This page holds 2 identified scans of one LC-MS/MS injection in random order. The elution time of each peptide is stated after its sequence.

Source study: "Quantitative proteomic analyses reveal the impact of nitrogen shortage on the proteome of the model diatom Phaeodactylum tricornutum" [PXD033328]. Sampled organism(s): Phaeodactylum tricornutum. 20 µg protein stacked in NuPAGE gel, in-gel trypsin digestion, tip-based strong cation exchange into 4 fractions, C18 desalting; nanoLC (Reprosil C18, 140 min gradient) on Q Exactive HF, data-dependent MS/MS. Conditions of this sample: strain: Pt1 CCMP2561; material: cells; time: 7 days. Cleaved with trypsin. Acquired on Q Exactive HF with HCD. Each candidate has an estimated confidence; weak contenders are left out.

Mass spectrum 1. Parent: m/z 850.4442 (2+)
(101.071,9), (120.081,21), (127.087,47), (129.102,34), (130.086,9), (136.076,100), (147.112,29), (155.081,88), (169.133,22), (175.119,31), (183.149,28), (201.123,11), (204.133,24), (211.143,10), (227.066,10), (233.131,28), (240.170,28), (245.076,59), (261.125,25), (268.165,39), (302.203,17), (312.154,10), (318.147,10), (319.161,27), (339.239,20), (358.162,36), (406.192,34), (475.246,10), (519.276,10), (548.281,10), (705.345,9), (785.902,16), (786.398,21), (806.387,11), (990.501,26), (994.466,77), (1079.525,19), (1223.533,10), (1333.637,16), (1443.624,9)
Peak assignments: 147.112 = y1, 204.133 = y2, 319.161 = y3, 406.192 = y4, 519.276 = y5, 705.345 = y7, 806.387 = y8, 990.501 = y10, 1333.637 = y13, 155.081 = b2, 268.165 = b3, 129.102 = y1-18, 130.086 = y1-17, 127.087 = a2, 240.170 = a3
Rank 1: GPIVDEVALTDALSN(deam)GK (0.99)
tR = 78.3 min

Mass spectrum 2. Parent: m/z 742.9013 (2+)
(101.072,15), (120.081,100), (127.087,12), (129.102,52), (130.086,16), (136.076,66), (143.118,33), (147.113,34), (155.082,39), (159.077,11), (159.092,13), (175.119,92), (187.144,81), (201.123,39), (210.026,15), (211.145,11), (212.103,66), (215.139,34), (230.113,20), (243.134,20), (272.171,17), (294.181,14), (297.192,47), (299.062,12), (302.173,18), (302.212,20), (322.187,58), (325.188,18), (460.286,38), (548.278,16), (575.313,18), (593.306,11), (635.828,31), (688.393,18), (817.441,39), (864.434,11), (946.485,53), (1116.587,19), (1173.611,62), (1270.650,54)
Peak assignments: 175.119 = y1, 460.286 = y4, 575.313 = y5, 688.393 = y6, 817.441 = y7, 946.485 = y8, 1116.587 = y10, 1173.611 = y11, 1270.650 = y12, 635.828 = y12^2, 215.139 = b2, 294.181 = b3-18, 187.144 = a2, 127.087 = int(PG-28), 155.082 = int(PG), 211.145 = int(IP), 212.103 = int(PGG), 243.134 = int(LE), 325.188 = int(IPGG)
Rank 1: TIPGGLEELDTIAR (0.99)
tR = 79.1 min